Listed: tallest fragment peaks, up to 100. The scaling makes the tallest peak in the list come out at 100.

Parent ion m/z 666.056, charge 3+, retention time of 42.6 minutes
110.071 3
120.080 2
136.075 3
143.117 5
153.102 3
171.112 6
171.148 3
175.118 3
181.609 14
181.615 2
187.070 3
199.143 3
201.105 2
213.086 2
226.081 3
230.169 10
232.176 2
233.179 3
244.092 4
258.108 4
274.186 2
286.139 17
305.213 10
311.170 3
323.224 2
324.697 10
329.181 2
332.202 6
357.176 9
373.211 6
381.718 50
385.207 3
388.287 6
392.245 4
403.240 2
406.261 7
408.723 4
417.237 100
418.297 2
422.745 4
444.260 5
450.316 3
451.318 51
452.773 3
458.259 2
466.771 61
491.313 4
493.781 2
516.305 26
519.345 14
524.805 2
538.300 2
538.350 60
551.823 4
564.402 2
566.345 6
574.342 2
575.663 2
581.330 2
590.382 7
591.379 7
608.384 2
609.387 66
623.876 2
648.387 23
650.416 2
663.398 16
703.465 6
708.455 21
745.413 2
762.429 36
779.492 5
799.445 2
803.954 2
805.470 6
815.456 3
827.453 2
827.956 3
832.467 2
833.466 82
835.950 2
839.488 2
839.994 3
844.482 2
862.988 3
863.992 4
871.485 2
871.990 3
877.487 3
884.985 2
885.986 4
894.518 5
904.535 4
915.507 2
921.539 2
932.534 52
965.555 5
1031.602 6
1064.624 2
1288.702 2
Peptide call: [+304.2071]-TLENAVVADAVASK[+304.2071]
ID confidence: 0.99
PTMs: a TMTpro tag on the N-terminus and a TMTpro tag on K14
Monoisotopic mass: 1995.1498 Da
Matched intensity: 54%
Backbone bonds with an ion: 13 of 13
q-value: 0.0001
Source protein: Diacylglycerol kinase eta (DGKH, Q86XP1)
Neutral mass: 1995.146 Da
Ion assignments:
| m/z | ion |
|---|---|
| 451.318 | y1 |
| 538.350 | y2 |
| 609.387 | y3 |
| 708.455 | y4 |
| 779.492 | y5 |
| 894.518 | y6 |
| 965.555 | y7 |
| 1064.624 | y8 |
| 406.261 | b1 |
| 519.345 | b2 |
| 648.387 | b3 |
| 762.429 | b4 |
| 833.466 | b5 |
| 932.534 | b6 |
| 1031.602 | b7 |
| 1288.702 | b10 |
| 591.379 | y3-H2O |
| 877.487 | y6-NH3 |
| 815.456 | b5-H2O |
| 915.507 | b6-NH3 |
| 805.470 | a5 |
| 904.535 | a6 |
| 143.117 | int AV-CO |
| 171.112 | int AV |
| 171.148 | int VV-CO |
| 187.070 | int AD |
| 199.143 | int VV |
| 226.081 | int EN-H2O |
| 244.092 | int EN |
| 258.108 | int ADA |
| 286.139 | int VAD |
| 329.181 | int AVAS |
| 357.176 | int LEN |
| 385.207 | int VVAD |
| 305.213 | tag ion |

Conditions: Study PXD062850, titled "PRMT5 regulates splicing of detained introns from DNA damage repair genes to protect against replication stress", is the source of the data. The sample was prepared from Homo sapiens. The sample: material: Merkel cell carcinoma cells. Protease used: trypsin. The peptide ions were fragmented by HCD; the mass spectrometer was Orbitrap Eclipse.